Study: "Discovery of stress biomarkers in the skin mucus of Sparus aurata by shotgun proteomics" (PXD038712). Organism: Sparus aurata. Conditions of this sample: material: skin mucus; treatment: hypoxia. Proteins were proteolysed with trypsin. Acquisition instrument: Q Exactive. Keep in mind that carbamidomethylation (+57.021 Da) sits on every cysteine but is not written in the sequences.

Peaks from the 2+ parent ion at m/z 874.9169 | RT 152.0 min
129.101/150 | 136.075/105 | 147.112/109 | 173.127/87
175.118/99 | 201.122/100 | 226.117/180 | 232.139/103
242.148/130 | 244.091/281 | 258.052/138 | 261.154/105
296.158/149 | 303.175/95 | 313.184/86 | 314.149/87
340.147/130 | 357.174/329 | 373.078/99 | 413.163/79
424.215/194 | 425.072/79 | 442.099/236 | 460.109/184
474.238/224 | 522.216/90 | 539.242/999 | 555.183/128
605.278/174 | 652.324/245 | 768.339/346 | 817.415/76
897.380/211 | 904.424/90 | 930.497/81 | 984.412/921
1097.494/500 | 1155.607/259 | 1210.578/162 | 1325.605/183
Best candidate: [Gln->pyro-Glu]-QALQDLLSEYMGNAGR (confident, 99%)
Modifications: cyclisation to pyroglutamate on the N-terminus
Calculated mass: 1747.8199 Da
Error: -0.4 ppm
Matched intensity: 72%
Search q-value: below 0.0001
Protein: Catenin alpha-1 (ctnna1, A0A671TZE5)
Residues: 410-425
Species: Sparus aurata
Neutral mass: 1747.819 Da
Peak annotations:
539.242	b5
984.412	y9
1097.494	y10
768.339	y7
357.174	internal LQD
244.091	internal QD
652.324	b6
474.238	y5
897.380	y8
424.215	b4
1325.605	y12
605.278	y6
1210.578	y11
296.158	b3
242.148	internal LQ
136.075	immonium Y
232.139	y2
201.122	internal LS
175.118	y1
303.175	y3
522.216	b5-NH3
173.127	internal LS-CO
313.184	internal ALQ